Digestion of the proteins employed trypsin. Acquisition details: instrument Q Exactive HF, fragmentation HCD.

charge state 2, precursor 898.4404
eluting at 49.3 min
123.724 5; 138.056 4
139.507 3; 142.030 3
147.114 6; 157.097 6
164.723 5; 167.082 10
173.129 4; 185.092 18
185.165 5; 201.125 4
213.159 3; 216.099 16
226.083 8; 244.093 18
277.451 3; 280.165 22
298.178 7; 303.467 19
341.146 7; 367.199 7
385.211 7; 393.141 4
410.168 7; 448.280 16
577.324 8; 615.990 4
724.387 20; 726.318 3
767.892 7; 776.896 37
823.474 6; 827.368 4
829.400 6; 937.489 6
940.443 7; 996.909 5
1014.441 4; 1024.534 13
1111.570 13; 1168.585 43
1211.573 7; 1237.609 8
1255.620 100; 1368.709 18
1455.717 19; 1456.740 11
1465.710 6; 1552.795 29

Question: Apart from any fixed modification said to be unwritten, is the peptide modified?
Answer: No, none to report.

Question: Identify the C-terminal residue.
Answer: K = lysine.

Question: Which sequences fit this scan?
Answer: NEPSISGSSNVFESTLK (confidence 99%)

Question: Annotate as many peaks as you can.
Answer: {"y1": 147.11, "int. PS-CO": 157.10, "int. PS-H2O": 167.08, "int. SI-CO": 173.13, "int. PS": 185.09, "int. SI": 201.13, "a2": 216.10, "b2-H2O": 226.08, "b2": 244.09, "int. PSI-H2O": 280.17, "int. PSI": 298.18, "b3": 341.15, "int. PSIS": 385.21, "b4-H2O": 410.17, "y4": 448.28, "y5": 577.32, "y6": 724.39, "y15-H2O++": 767.89, "y15++": 776.90, "y8": 937.49, "y9": 1024.53, "y10": 1111.57, "y11": 1168.59, "y12-H2O": 1237.61, "y12": 1255.62, "y13": 1368.71, "y14": 1455.72, "y15": 1552.80}

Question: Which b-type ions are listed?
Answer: b2 and b3.

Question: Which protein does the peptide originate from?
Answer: Adapter molecule Crk (Crk, Q9XYM0), residues 176 to 192 (other genes whose proteins hold it: 1).

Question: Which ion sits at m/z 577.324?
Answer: Ion y5 is the peak at m/z 577.324: the last 5 residues (ESTLK), charge 1+.

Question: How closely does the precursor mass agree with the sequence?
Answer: The calculated value is m/z 898.4391, and the resulting error is +1.5 ppm.